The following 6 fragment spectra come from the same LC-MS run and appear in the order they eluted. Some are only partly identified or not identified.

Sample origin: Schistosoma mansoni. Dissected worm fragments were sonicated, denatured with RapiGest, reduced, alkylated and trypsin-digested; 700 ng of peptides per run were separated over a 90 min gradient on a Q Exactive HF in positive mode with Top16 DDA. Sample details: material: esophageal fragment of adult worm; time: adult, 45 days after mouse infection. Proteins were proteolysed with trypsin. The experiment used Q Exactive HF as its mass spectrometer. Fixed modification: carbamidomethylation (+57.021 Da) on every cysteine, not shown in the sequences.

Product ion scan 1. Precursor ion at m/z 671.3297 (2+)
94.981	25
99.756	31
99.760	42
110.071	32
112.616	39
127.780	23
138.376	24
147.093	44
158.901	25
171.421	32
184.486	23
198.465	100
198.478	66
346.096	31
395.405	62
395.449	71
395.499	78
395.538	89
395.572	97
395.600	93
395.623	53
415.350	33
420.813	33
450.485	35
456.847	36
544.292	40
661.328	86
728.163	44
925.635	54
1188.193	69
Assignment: unidentified

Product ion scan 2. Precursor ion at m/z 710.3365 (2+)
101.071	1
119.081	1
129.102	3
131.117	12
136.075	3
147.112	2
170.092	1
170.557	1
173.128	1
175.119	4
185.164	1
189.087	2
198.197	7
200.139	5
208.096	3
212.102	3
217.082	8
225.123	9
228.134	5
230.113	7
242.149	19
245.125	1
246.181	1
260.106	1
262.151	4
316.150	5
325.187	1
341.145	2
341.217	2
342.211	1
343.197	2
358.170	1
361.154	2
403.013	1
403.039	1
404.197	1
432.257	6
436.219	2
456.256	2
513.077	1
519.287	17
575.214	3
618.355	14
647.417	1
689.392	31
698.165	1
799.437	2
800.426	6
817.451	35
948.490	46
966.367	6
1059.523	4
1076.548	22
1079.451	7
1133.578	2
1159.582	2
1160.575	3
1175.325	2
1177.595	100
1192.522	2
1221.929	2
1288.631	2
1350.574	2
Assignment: NLILSGCEECPK (prob. 0.45)
Fragment matches:
147.11: y1
404.20: y3
966.37: y8
1079.45: y9
1192.52: y10
228.13: b2
341.22: b3
129.10: y1-H2O
200.14: a2
Probable second peptide in the scan: IQTQMQAVSGLSR, charge 2, m/z 709.87; its peaks: y1 175.12, b2 242.15, y2 262.15, b3 343.20, y4 432.26, y5 519.29, y6 618.36, y7 689.39, y8 817.45, y9 948.49, y10 1076.55, y11 1177.60

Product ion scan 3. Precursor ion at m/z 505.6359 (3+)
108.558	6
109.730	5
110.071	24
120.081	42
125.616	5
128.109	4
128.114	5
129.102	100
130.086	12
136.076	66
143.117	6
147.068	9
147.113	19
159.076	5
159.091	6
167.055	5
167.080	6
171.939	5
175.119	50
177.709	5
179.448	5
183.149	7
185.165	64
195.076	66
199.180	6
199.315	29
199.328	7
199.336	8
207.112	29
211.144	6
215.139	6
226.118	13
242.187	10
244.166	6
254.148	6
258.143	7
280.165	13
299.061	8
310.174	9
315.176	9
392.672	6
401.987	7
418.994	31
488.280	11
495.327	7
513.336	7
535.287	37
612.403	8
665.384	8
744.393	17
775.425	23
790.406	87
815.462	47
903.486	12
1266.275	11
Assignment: LVGTIKLPSAPQYK (prob. 0.90)
Fragment matches:
147.11: y1
310.17: y2
535.29: y4
790.41: y7
903.49: y8
612.40: b6
129.10: y1-H2O
130.09: y1-NH3
185.17: a2
242.19: a3
258.14: int VGT
136.08: Imm-Y

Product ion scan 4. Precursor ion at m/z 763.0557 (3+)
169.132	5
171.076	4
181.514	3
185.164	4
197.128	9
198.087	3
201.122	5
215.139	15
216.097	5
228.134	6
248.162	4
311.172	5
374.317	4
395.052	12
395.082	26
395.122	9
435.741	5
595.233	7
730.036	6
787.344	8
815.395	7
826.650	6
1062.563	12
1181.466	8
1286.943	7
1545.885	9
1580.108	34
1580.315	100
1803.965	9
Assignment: unassigned

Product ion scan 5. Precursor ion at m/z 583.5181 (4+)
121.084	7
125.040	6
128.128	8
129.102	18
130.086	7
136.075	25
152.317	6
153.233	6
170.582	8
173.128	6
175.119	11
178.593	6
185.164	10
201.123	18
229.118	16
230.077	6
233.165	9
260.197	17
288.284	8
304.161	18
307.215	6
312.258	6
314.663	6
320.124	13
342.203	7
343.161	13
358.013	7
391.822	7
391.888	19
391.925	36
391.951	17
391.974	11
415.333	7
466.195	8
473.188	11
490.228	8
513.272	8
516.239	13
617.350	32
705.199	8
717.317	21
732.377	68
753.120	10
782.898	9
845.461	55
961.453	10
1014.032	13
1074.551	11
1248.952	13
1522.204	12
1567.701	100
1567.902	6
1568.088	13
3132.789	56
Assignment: unassigned

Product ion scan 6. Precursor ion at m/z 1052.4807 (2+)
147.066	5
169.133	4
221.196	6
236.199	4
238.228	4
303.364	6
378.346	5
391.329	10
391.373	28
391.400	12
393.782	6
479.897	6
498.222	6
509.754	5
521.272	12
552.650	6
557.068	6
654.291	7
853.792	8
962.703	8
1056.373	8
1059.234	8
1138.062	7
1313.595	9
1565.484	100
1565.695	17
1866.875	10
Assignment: not identified